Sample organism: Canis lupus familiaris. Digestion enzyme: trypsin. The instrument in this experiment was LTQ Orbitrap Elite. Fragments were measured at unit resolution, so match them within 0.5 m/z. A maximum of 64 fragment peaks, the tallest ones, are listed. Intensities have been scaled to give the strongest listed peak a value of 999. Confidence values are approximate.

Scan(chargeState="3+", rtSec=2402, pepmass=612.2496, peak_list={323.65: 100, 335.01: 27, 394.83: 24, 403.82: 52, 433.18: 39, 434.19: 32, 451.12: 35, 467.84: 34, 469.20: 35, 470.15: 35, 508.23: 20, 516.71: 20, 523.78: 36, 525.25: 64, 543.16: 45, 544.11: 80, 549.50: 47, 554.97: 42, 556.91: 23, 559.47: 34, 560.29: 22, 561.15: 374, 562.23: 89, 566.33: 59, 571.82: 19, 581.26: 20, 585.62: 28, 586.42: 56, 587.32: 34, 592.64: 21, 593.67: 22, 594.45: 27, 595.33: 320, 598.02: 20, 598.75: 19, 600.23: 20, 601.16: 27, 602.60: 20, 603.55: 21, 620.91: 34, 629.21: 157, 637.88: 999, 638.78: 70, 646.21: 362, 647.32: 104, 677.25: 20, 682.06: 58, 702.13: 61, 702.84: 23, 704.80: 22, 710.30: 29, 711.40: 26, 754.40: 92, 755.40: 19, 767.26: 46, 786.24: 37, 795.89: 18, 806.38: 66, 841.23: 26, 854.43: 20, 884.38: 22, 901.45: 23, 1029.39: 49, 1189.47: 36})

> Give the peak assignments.
y5^2 at 323.65 | y2 at 335.01 | b4 at 433.18 | y7^2 at 467.84 | y8^2 at 525.25 | b5-H2O at 543.16 | b5 at 561.15 | b5 13C at 562.23 | b10^2 at 595.33 | y10^2 at 637.88 | y5 at 646.21 | y5 13C at 647.32 | b7 at 786.24 | y6 at 806.38 | b8 at 901.45 | b9 at 1029.39 | b10 at 1189.47

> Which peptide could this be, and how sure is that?
SGQC[Carbamidomethyl]QPQDQC[Carbamidomethyl]PDVC[Carbamidomethyl]R
Conf.: 99%

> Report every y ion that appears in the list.
y2, y5, y6, y7, y8 and y10.